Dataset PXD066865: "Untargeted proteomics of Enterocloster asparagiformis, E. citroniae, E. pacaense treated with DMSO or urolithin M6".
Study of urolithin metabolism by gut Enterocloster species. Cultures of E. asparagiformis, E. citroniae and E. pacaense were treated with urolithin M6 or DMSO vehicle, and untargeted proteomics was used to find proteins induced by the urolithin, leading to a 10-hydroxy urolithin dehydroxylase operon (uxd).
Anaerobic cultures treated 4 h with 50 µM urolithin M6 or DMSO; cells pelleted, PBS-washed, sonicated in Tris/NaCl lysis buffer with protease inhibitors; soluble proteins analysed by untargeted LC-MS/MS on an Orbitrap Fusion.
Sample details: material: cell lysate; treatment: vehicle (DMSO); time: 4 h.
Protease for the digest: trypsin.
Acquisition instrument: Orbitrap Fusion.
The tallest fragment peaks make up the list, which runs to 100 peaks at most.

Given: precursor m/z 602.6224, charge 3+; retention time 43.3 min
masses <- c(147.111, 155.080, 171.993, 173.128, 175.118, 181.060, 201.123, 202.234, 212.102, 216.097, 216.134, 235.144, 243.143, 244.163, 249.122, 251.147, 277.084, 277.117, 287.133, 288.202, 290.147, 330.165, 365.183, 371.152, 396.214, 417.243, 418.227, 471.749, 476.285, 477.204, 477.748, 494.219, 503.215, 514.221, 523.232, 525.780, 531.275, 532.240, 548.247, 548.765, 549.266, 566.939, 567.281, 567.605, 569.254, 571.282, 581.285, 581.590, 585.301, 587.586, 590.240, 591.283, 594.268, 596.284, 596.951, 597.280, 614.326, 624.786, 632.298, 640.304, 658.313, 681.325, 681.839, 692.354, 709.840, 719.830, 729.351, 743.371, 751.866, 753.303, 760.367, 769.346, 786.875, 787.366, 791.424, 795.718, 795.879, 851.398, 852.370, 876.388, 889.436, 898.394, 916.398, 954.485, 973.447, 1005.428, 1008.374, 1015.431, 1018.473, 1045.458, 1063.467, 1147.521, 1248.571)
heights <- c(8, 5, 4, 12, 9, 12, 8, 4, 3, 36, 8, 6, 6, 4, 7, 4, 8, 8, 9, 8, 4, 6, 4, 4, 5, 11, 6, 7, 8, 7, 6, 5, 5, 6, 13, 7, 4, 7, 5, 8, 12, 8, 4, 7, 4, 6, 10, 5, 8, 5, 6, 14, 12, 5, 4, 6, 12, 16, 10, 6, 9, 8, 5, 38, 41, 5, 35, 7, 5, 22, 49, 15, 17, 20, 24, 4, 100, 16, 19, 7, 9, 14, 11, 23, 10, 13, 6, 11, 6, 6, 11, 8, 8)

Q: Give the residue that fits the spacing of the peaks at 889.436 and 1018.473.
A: The gap equals 129.037 and corresponds to glutamate (E), which has a residue mass of 129.043.

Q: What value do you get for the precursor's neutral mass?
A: With 1.00728 as the proton mass, (m/z − 1.00728) × 3 = 1804.845 Da.

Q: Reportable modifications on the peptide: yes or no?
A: Negative.

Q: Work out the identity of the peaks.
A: {"y1 +R": 175.12, "y5": 632.30, "y7 +EK": 889.44, "y8 +E": 1018.47, "y9 +E": 1147.52, "y10 +T": 1248.57, "y10++": 624.79, "y11++ +L": 681.33, "y12++ +G": 709.84, "y13++ +T": 760.37, "y14++ +A": 795.88, "b2 +SQ": 216.10, "b3 +A": 287.13, "y6-NH3": 743.37, "y14-H2O++": 786.88, "y14-NH3++": 787.37, "y15-NH3++": 851.40, "b4-NH3": 371.15, "parent-NH3+++": 596.95, "parent-NH3+++ isotope": 597.28}

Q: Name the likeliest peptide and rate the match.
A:
1. SQATGLTEEEKEEQAR	high

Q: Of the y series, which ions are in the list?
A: y1, y5, y7, y8, y9, y10, y11, y12, y13 and y14.